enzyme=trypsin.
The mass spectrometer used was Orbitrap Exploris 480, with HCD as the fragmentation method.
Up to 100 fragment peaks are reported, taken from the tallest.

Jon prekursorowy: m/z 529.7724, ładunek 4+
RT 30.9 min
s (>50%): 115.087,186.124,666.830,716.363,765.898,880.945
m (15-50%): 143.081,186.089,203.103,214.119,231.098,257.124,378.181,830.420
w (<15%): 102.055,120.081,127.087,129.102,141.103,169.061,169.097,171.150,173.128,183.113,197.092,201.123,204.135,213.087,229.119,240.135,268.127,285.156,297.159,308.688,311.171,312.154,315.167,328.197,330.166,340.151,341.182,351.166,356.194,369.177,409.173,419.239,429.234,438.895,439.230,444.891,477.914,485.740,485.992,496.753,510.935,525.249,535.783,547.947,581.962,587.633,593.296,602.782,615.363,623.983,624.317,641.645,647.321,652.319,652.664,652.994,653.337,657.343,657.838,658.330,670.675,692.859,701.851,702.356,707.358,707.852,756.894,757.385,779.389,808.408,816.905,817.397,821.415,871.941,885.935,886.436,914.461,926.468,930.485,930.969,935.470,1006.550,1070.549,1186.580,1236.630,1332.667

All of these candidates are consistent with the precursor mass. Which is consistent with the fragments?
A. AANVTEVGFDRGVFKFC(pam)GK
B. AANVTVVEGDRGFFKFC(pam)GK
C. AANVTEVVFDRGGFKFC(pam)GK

C

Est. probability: 90%
Annotation:
102.055  E immonium
115.087  a2
120.081  F immonium
129.102  y1-H2O
143.081  b2
173.128  internal VT-CO
183.113  internal VT-H2O
186.089  internal AN
186.124  y2-H2O
201.123  internal VT
203.103  internal TE-CO
204.135  y2
213.087  internal TE-H2O
214.119  internal NV
229.119  internal EV
231.098  internal TE
257.124  b3
285.156  internal ANV
297.159  internal NVT-H2O
312.154  internal VTE-H2O
315.167  internal NVT
328.197  a4
330.166  internal VTE
356.194  b4
378.181  y3
429.234  internal VTEV
439.230  b5-H2O
444.891  y11+++
477.914  y12+++
510.935  y13+++
525.249  y4
535.783  y9++
587.633  y15+++
593.296  y10++
666.830  y11++
707.358  y12-H2O++
707.852  y12-NH3++
716.363  y12++
756.894  y13-H2O++
757.385  y13-NH3++
765.898  y13++
821.415  y14-H2O++
830.420  y14++
871.941  y15-H2O++
880.945  y15++
914.461  y8
930.485  y16++
1070.549  y9
1332.667  y11